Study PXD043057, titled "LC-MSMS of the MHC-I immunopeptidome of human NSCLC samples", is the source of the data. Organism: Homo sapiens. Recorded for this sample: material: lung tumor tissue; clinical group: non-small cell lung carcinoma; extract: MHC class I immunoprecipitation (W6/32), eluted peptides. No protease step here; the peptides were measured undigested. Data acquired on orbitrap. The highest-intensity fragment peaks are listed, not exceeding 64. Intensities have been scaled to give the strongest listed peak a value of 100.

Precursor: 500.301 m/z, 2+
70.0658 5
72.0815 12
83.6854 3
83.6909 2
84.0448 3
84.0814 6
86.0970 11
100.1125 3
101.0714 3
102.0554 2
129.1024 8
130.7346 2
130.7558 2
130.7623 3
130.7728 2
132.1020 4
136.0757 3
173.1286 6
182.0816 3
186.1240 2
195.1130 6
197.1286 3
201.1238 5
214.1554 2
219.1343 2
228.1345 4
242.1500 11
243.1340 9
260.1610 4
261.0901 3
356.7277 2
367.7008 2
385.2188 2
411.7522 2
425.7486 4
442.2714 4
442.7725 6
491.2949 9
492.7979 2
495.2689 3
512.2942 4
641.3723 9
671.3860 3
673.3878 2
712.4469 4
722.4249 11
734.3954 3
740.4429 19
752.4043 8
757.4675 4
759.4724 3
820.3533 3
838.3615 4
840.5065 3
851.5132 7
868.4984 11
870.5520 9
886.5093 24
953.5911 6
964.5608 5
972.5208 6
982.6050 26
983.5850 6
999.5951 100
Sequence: EVRQKVQL (confidence 0.99)
Molecular formula: C43H78N14O13
Theoretical neutral mass: 998.5873 Da
Matched intensity: 57%
Backbone bonds with an ion: 5 of 7
From protein: 2-oxoglutarate and iron-dependent oxygenase domain-containing protein 3 (OGFOD3, Q6PK18)
Position in protein: 183-190
Organism: Homo sapiens
Neutral mass: 998.587 Da
Order not shown by the fragments: V2-R3, Q4-K5
Annotated peaks:
70.0658 5 ?
72.0815 12 imm V
83.6854 3 ?
83.6909 2 ?
84.0448 3 imm E-18
84.0814 6 imm K-17
86.0970 11 imm L/I
100.1125 3 ?
101.0714 3 imm Q
102.0554 2 a1
129.1024 8 ?
130.7346 2 ?
130.7558 2 ?
130.7623 3 ?
130.7728 2 ?
132.1020 4 y1
136.0757 3 ?
173.1286 6 ?
182.0816 3 ?
186.1240 2 ?
195.1130 6 ?
197.1286 3 ?
201.1238 5 a2
214.1554 2 ?
219.1343 2 ?
228.1345 4 ?
242.1500 11 y2-18
243.1340 9 y2-17
260.1610 4 y2
261.0901 3 ?
356.7277 2 ?
367.7008 2 ?
385.2188 2 b3
411.7522 2 ?
425.7486 4 b7-18^2+
442.2714 4 ?
442.7725 6 ?
491.2949 9 precursor-18^2+
492.7979 2 ?
495.2689 3 b4-18
512.2942 4 ?
641.3723 9 b5
671.3860 3 ?
673.3878 2 ?
712.4469 4 a6
722.4249 11 b6-18
734.3954 3 ?
740.4429 19 b6
752.4043 8 ?
757.4675 4 ?
759.4724 3 ?
820.3533 3 ?
838.3615 4 ?
840.5065 3 a7
851.5132 7 ?
868.4984 11 b7
870.5520 9 y7
886.5093 24 ?
953.5911 6 ?
964.5608 5 ?
972.5208 6 ?
982.6050 26 ?
983.5850 6 ?
999.5951 100 precursor